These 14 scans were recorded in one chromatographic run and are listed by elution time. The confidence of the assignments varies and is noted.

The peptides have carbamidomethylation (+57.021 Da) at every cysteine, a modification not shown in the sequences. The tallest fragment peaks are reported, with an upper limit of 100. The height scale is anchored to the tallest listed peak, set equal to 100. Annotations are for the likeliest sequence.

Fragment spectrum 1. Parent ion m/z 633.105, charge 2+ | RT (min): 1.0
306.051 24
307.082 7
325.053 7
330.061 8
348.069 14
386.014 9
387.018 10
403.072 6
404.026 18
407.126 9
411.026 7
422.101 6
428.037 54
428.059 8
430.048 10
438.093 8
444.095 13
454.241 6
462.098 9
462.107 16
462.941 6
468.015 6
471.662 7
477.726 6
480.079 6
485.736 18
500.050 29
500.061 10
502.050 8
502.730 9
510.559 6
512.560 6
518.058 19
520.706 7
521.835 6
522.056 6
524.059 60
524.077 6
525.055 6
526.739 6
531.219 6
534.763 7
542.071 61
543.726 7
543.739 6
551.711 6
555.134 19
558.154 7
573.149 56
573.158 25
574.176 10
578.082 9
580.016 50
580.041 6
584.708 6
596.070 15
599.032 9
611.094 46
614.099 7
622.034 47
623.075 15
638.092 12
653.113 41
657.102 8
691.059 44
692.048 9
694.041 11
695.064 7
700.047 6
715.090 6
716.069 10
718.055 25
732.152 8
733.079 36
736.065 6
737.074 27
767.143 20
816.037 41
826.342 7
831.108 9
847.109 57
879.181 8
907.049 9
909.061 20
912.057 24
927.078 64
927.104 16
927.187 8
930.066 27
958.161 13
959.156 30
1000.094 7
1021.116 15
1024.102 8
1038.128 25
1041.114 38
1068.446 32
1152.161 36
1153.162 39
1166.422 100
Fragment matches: nothing assigned
Candidate: unidentified

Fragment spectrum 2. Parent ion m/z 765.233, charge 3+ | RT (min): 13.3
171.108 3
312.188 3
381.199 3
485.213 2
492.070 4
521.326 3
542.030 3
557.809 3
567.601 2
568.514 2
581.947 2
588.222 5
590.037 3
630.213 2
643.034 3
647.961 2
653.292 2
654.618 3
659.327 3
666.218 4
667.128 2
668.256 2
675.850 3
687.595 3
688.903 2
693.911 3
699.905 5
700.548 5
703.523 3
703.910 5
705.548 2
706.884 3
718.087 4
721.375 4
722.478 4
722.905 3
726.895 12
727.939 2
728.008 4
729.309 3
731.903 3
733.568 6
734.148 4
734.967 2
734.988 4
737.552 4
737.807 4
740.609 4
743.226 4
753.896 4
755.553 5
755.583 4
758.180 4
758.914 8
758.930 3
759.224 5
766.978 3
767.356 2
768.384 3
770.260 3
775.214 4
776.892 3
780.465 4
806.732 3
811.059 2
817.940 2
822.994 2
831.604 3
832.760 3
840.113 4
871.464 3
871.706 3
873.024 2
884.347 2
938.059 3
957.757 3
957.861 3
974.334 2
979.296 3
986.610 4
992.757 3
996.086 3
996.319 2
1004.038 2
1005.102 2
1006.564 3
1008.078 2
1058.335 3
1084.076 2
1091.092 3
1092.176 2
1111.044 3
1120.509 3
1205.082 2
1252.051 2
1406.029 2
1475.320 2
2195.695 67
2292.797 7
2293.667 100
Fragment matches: nothing assigned
Candidate: no confident match

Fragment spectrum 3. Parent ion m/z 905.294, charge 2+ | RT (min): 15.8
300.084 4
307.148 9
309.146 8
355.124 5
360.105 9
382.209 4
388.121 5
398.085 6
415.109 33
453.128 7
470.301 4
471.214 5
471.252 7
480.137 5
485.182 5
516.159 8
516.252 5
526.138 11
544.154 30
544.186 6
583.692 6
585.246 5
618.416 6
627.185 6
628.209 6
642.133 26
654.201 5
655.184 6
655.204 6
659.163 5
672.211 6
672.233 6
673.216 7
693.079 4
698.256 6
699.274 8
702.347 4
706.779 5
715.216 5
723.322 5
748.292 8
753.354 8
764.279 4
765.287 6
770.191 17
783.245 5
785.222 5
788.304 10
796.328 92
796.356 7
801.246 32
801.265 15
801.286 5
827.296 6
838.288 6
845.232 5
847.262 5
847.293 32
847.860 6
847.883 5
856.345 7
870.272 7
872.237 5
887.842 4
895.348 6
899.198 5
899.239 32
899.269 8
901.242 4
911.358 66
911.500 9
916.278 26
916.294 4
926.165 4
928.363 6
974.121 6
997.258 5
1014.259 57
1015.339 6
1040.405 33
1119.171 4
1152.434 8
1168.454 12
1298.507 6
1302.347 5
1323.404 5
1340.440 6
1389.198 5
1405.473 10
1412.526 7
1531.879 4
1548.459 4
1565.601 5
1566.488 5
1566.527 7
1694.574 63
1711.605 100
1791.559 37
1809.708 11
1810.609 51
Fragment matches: y4 = 544.186, y6 = 672.233, y15 = 1694.574, b14 = 1548.459, y6-NH3 = 655.204
Candidate: DSESWDHS[Phospho]GGAGDS[Phospho]SR
Match probability: 15%
Not ruled out: DSESWDHS[Phospho]GGAGDSS[Phospho]R (prob. 10%); something else (prob. 75%)
The peaks do not settle the modification site.

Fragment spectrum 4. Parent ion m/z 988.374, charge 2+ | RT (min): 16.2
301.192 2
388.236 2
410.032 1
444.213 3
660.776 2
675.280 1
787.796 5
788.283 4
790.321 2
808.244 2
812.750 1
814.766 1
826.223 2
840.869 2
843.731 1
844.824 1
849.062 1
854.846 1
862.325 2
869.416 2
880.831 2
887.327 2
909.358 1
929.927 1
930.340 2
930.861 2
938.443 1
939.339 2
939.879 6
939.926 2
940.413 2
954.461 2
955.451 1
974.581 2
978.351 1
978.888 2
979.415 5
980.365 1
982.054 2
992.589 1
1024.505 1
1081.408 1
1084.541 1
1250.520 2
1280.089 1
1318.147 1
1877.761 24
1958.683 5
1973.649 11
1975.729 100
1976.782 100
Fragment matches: y12 = 1250.520, b4 = 444.213, prec = 1975.729
Candidate: LQDSS[Phospho]DPDTGSEEEGSSR
Match probability: 30%
Not ruled out: LQDSSDPDTGSEEEGS[Phospho]SR (prob. 10%); LQDSSDPDTGSEEEGSS[Phospho]R (prob. 10%); LQDSSDPDTGS[Phospho]EEEGSSR (prob. 5%); something else (prob. 45%)
The peaks do not settle the modification site.

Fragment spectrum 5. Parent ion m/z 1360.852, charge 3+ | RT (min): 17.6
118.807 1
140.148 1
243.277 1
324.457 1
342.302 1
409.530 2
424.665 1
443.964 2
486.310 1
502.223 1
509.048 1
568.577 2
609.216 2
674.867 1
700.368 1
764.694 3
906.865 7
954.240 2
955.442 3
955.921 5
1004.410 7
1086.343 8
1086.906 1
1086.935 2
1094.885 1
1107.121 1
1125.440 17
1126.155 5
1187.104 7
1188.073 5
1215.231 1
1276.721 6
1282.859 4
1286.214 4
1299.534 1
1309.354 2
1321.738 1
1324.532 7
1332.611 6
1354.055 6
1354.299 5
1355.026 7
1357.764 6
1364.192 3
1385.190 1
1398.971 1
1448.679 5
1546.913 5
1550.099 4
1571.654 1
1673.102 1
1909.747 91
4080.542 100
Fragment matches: nothing assigned
Candidate: none found

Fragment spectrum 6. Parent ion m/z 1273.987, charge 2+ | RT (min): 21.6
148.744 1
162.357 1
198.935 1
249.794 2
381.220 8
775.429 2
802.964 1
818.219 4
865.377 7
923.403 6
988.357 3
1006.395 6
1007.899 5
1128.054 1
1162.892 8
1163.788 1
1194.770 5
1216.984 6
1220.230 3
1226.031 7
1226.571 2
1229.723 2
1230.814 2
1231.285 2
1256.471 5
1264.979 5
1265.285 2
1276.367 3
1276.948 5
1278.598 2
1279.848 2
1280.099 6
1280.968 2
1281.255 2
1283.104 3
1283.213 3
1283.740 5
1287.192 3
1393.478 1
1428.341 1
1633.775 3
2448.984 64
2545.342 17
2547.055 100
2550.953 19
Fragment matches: nothing assigned
Candidate: not identified

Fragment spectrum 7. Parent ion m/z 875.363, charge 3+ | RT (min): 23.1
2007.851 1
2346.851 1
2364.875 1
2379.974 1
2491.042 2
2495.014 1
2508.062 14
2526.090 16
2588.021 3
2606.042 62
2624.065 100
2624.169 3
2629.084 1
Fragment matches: prec = 2624.065
Candidate: LSSSPPSGSGGGGGASSSSHCSGESQCR
Match probability: 50%
Not ruled out: something else (prob. 50%)

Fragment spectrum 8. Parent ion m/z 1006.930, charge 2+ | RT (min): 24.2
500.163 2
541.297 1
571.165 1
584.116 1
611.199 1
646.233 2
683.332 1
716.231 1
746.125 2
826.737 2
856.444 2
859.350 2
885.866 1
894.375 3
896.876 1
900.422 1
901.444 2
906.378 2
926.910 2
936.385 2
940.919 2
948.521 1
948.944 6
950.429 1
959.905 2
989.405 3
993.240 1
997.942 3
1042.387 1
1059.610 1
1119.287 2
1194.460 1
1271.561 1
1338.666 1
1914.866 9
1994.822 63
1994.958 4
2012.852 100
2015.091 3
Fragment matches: nothing assigned
Candidate: no reliable match

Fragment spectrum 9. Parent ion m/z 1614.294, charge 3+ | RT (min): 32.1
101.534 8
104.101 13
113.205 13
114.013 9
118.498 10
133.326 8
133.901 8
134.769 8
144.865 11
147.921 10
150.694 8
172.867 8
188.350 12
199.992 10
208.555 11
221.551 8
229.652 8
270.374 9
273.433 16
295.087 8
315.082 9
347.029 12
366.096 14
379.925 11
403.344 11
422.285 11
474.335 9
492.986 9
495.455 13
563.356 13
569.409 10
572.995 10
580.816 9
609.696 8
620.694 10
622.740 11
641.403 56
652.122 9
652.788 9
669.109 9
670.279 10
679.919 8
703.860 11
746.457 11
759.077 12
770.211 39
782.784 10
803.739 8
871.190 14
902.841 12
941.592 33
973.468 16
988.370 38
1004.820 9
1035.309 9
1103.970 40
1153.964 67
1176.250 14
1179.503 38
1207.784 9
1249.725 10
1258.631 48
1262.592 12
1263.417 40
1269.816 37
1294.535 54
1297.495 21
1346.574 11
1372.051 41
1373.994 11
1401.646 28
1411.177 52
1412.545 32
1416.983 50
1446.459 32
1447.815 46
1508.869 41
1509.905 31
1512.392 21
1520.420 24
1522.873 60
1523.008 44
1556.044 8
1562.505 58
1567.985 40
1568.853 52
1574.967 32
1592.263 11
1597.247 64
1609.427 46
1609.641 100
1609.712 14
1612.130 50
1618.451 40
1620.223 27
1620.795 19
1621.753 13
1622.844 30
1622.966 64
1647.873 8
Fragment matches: nothing assigned
Candidate: no reliable match

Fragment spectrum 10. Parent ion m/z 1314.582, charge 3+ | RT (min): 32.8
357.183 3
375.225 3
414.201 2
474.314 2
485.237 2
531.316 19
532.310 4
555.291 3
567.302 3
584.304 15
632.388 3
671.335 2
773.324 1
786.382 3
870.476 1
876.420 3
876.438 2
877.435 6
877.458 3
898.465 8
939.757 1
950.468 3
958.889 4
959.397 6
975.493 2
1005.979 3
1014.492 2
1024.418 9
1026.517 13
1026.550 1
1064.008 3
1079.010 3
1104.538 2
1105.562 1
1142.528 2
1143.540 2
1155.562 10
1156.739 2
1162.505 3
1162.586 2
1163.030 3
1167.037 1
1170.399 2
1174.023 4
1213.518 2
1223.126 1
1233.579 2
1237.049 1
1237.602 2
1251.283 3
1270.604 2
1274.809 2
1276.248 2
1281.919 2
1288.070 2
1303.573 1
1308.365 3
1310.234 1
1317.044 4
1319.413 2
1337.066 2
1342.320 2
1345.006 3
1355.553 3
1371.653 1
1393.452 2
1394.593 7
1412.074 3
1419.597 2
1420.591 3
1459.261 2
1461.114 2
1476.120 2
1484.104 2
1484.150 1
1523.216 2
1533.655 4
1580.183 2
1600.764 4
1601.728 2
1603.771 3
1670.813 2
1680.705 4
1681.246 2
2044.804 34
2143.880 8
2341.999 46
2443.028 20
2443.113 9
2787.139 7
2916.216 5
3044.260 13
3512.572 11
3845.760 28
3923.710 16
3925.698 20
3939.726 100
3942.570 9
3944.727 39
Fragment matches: nothing assigned
Candidate: unidentified

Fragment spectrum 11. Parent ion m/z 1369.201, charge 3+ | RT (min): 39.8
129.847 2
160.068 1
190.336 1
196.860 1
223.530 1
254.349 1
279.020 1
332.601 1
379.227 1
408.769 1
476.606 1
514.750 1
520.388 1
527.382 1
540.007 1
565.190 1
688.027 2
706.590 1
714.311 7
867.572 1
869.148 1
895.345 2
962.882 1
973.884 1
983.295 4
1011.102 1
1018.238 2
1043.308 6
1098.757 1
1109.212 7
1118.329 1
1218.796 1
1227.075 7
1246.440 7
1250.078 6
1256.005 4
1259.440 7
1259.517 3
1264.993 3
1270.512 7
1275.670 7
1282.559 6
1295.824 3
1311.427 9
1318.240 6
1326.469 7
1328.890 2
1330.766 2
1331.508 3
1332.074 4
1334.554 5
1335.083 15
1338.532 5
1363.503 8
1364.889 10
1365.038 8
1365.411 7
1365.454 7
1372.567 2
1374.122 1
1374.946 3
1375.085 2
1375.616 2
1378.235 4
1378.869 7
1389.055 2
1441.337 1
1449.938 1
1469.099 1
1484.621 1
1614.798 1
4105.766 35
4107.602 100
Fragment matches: nothing assigned
Candidate: none found

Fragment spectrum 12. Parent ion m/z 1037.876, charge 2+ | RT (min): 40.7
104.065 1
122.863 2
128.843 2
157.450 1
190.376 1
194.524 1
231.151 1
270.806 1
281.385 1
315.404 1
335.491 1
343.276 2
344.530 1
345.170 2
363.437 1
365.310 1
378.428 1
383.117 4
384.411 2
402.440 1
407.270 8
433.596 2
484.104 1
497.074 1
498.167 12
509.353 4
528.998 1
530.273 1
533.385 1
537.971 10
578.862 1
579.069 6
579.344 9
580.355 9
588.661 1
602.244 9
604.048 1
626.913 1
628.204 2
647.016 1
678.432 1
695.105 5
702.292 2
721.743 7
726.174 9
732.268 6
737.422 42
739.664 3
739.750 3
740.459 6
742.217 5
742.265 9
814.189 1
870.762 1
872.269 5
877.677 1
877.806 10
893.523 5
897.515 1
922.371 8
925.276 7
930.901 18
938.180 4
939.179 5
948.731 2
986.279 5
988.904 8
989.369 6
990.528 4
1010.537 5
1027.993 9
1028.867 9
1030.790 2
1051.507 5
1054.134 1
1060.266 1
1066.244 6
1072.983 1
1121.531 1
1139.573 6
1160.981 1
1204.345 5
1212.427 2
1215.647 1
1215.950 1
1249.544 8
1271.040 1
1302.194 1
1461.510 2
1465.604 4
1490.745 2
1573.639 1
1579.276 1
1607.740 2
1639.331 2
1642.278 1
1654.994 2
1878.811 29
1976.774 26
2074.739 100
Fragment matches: nothing assigned
Candidate: no peptide assigned

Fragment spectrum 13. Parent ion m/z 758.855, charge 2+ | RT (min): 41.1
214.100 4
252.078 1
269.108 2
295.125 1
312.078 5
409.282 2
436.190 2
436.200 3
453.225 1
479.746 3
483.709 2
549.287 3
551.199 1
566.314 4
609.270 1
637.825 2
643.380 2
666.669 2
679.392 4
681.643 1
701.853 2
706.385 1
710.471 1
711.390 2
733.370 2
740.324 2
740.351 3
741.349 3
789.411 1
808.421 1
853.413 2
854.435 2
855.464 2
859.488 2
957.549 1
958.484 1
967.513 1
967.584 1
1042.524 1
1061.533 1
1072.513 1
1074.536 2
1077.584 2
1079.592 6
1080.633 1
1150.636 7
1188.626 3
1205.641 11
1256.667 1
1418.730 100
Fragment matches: y3 = 453.225, y4 = 566.314, y3-NH3 = 436.200, y4-NH3 = 549.287, y10-H2O++ = 637.825, b8-H3PO4 = 853.413
Candidate: GS[Phospho]PEEKSRLMFR
Match probability: 30%
Not ruled out: GSPEEKS[Phospho]RLMFR (prob. 30%); something else (prob. 40%)
The peaks do not settle the modification site.

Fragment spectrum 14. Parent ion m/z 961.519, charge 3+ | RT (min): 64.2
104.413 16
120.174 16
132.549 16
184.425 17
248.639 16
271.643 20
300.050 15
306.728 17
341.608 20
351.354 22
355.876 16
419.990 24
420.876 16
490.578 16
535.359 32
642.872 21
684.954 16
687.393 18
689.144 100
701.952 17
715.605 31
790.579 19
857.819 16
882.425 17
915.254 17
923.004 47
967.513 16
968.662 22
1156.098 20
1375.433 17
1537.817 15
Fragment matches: nothing assigned
Candidate: no reliable match

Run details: Derived from Homo sapiens. Sample conditions: strain: HEK293T; material: cell lysate; extract: TiO2 phosphopeptide enrichment; genotype: GFP only (control). The protease used was trypsin.